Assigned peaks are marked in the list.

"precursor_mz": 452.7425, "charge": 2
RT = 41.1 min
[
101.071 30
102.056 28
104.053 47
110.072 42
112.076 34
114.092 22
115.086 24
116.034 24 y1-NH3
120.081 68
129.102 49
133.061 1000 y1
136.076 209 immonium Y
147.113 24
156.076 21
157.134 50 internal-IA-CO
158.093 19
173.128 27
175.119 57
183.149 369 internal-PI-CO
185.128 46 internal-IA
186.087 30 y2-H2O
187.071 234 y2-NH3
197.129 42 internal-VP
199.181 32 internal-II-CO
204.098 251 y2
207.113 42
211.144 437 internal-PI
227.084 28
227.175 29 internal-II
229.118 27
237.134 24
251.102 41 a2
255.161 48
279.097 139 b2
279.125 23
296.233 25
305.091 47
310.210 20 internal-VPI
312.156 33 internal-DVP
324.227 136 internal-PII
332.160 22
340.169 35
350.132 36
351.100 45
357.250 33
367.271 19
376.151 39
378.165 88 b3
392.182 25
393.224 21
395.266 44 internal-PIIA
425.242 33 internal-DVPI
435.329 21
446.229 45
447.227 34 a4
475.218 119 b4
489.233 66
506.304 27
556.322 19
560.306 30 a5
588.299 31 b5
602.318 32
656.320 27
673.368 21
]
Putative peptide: YDVPIIAN
Match confidence: high, 99%
Other candidates: nothing close
PTMs: none; Monoisotopic mass: 903.4702 Da; Precursor mass error: +0.3 ppm; Bond coverage: 6 of 7; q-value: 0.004; Neutral mass: 903.470 Da; Termini: one end was not made by the enzyme

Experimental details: Proteolysis: trypsin. How were the spectra acquired? On Q Exactive HF, using HCD.